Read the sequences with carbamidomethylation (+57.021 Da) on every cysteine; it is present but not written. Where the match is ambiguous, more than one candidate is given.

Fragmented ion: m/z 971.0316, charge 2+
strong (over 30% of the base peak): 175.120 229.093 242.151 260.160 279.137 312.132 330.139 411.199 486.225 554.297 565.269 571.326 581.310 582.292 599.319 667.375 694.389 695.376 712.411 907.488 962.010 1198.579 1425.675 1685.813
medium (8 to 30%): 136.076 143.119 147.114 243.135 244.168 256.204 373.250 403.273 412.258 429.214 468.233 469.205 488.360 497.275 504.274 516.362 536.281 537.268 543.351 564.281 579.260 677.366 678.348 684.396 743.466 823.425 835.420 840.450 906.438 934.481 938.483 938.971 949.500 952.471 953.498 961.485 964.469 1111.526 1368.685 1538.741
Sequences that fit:
  K[Methyl]LFIGGLSFETTEESLR (probable)
PTMs: methylation on K1
Molecular formula: C88H141N21O28
Theoretical neutral mass: 1940.0255 Da
Precursor error: +11.9 ppm
Bond coverage: 10 of 16
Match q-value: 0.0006
From protein: Heterogeneous nuclear ribonucleoproteins A2/B1 (HNRNPA2B1, P22626)
Residues: 22-38
Residues the ladder does not order: K1-L2, G6-L7, T11-E13, E14-L16
Peaks accounted for:
* 175.120 = y1
* 256.204 = b2
* 403.273 = b3
* 488.360 = a4
* 504.274 = y4
* 516.362 = b4
* 835.420 = y7
* 962.010 = prec-H2O++
* 964.469 = y8
* 1111.526 = y9
* 1198.579 = y10
* 1368.685 = y12
* 1425.675 = y13
* 1538.741 = y14
* 1685.813 = y15

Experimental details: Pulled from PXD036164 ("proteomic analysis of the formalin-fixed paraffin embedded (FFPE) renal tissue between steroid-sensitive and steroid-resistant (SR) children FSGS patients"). Sample species: Homo sapiens. FFPE sections deparaffinized (xylene, ethanol series), lysed/reduced/alkylated at 99°C, trypsin digested, C18 desalted; EASY-nLC 1200 C18 75 min gradient on Q Exactive HF-X, DDA, HCD. Sample details: material: kidney biopsy, formalin-fixed paraffin-embedded; clinical group: focal segmental glomerulosclerosis (children). Digestion protease: trypsin. Which fragmentation method? HCD.